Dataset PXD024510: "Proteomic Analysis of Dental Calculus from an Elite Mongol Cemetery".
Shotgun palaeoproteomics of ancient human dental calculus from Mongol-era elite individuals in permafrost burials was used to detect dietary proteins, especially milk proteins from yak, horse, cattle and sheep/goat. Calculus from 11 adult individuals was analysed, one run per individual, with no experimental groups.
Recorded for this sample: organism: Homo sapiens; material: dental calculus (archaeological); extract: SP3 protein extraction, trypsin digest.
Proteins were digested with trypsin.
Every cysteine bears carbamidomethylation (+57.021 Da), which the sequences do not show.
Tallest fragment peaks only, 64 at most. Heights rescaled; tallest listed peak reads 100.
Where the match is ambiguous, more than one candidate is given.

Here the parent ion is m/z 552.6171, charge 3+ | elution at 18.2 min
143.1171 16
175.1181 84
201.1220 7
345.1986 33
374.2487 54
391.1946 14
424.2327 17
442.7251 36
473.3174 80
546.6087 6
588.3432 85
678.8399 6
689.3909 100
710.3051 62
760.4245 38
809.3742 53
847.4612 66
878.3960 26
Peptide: GLEHDTGVSATDVAKR
Match confidence: confident
PTMs: none; Molecular formula: C68H114N22O26; Theoretical neutral mass: 1654.8275 Da; Error: +1.2 ppm; Matched intensity: 93%; Cleavages seen: 9 of 15; Measured neutral mass: 1654.829 Da
Fragment ions: 175.1181 -> y(1); 374.2487 -> y(3); 473.3174 -> y(4); 588.3432 -> y(5); 689.3909 -> y(6); 345.1986 -> y(6)^2; 760.4245 -> y(7); 847.4612 -> y(8); 424.2327 -> y(8)^2; 678.8399 -> y(13)^2; 710.3051 -> b(7); 809.3742 -> b(8); 878.3960 -> b(9)-H2O; 143.1171 -> a(2); 546.6087 -> p-H2O^3